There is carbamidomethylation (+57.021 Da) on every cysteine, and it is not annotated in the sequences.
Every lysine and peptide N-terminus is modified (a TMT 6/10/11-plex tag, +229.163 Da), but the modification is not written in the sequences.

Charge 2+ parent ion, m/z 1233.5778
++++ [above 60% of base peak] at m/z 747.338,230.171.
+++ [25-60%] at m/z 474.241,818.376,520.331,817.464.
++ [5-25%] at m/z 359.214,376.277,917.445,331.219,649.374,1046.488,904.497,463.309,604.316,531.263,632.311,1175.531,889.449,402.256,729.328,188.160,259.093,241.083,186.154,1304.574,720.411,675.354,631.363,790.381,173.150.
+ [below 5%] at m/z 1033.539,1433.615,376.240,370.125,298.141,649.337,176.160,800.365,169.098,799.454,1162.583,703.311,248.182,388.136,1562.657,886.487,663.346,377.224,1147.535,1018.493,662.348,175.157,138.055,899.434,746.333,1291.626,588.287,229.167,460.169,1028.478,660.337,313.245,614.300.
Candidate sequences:
  EN[+0.9840]GTDAVQ[+0.9840]EEEESPAEGSK 99%
Calculated mass: 2465.1335 Da
Intensity explained: 89%
Bond coverage: 18 of 18
Organism: Mus musculus
Order not shown by the fragments: none
Matched peaks: {"169.098": "int. PA", "230.171": "cleaved tag", "241.083": "int. Q[+0.9840]E-H2O", "259.093": "int. Q[+0.9840]E", "298.141": "int. PAE", "331.219": "a1", "359.214": "b1", "370.125": "int. Q[+0.9840]EE-H2O", "376.277": "y1", "388.136": "int. Q[+0.9840]EE", "463.309": "y2", "474.241": "b2", "520.331": "y3", "531.263": "b3", "604.316": "a4", "614.300": "b4-H2O", "631.363": "y4-H2O", "632.311": "b4", "649.374": "y4", "720.411": "y5", "729.328": "b5-H2O", "747.338": "b5", "790.381": "a6", "799.454": "y6-H2O", "800.365": "b6-H2O", "817.464": "y6", "818.376": "b6", "886.487": "y7-H2O", "889.449": "a7", "899.434": "b7-H2O", "904.497": "y7", "917.445": "b7", "1018.493": "a8", "1028.478": "b8-H2O", "1033.539": "y8", "1046.488": "b8", "1147.535": "a9", "1162.583": "y9", "1175.531": "b9", "1291.626": "y10", "1304.574": "b10", "1433.615": "b11", "1562.657": "b12"}

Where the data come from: This one is from Mus musculus. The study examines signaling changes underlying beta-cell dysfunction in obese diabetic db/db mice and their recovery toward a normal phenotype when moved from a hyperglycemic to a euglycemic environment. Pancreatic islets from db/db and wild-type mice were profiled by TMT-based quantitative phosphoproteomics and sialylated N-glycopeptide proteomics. Sample details: strain: C57BL/6J; material: pancreatic islets.